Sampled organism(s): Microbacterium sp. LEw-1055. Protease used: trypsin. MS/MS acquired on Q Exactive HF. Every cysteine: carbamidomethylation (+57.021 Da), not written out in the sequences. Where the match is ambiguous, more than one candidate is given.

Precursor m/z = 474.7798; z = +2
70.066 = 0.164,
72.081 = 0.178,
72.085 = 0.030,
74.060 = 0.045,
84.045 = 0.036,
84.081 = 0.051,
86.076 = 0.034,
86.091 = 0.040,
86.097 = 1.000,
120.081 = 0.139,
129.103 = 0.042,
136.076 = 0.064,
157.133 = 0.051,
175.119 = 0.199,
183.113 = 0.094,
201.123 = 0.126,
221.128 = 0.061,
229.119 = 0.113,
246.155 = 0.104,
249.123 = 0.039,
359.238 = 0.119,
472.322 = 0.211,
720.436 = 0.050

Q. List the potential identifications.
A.
#1 LDTFLIAR [99%]

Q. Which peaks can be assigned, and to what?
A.
- 74.060: Imm-T
- 86.097: Imm-L/I
- 120.081: Imm-F
- 175.119: y1
- 201.123: a2
- 221.128: int. TF-CO
- 229.119: b2
- 246.155: y2
- 249.123: int. TF
- 359.238: y3
- 472.322: y4
- 720.436: y6

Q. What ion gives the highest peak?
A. The signal at m/z 86.097 corresponds to Imm-L/I, namely the immonium ion of leucine or isoleucine.

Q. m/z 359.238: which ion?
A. m/z 359.238 = y3; the last 3 residues (IAR), charge 1+.

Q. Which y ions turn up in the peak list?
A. y1, y2, y3, y4 and y6.